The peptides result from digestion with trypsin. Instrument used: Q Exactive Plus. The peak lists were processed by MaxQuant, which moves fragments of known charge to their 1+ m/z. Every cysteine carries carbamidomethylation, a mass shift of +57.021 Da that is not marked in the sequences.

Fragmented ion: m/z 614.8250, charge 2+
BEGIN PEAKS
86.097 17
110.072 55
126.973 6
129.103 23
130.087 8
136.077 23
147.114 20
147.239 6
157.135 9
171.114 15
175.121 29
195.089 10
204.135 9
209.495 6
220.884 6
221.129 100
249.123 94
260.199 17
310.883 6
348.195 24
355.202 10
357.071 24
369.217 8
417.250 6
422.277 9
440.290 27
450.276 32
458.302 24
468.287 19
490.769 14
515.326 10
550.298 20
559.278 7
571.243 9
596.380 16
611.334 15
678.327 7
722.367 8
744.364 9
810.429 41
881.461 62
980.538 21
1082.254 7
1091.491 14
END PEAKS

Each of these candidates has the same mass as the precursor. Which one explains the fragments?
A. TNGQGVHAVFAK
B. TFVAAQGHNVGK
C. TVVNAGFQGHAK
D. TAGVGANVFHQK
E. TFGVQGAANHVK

TFVAAQGHNVGK, listed as B. Per candidate, the matched b and y ions number 1 for A, 10 for B, 2 for C, 1 for D and 4 for E.

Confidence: 0.99
Identified fragments: a2 (221.129), b2 (249.123), y9 (881.461), H immonium (110.072), y8 (810.429), b3 (348.195), y1-H2O (129.103), y10 (980.538), y1 (147.114), y6 (611.334), VA internal (171.114), y10(2+) (490.769), GH internal (195.089), y2 (204.135), y7-NH3 (722.367), y1-NH3 (130.087), y4 (417.250)